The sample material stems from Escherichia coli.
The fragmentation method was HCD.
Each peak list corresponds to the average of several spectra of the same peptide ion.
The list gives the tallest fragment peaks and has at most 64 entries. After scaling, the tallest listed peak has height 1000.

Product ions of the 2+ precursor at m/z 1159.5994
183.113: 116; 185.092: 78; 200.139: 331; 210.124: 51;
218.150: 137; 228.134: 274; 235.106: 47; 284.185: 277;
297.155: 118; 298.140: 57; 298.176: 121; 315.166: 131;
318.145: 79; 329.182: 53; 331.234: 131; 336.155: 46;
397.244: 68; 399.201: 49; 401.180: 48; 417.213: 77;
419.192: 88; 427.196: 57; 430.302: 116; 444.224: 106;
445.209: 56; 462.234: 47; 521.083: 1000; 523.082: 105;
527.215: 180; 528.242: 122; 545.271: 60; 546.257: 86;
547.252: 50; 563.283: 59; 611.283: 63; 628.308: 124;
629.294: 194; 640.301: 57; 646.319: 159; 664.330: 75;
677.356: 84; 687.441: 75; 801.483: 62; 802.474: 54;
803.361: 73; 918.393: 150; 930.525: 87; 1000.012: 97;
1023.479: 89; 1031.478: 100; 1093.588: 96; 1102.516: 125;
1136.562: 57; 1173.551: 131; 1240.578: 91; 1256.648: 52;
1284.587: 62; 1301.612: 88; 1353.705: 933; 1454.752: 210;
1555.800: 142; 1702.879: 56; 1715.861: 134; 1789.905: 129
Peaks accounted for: y2 +AK = 218.150, y3 +I = 331.234, y4 +V = 430.302, y7 +SAV = 687.441, y8 +N = 801.483, y9 +E = 930.525, y10 +Y = 1093.588, y11 +Y = 1256.648, y12 +P = 1353.705, y12^2+ = 677.356, y13 +T = 1454.752, y14 +T = 1555.800, y15 +F = 1702.879, y16 +S = 1789.905, y2-H2O = 200.139, y18-H2O^2+ = 1000.012, int QVS-H2O = 297.155, int QVS = 315.166, int SFT-H2O = 318.145, int SFT = 336.155, int QVSF = 462.234, y8 iso1 = 802.474
Plausible peptides:
1) SK[hydroxyisobutyryl]QVSFTTPYYENSAVVIAK - almost certain
Modified residues: hydroxyisobutyrylation on K2; Chemical formula: C106H164N24O34; Monoisotopic mass: 2317.1842 Da; Protein match: ABC transporter arginine-binding protein 1 (artJ, P30860); Location: 95-114; Residues whose order the peaks leave open: S1-V4, S14-V16, A19-K20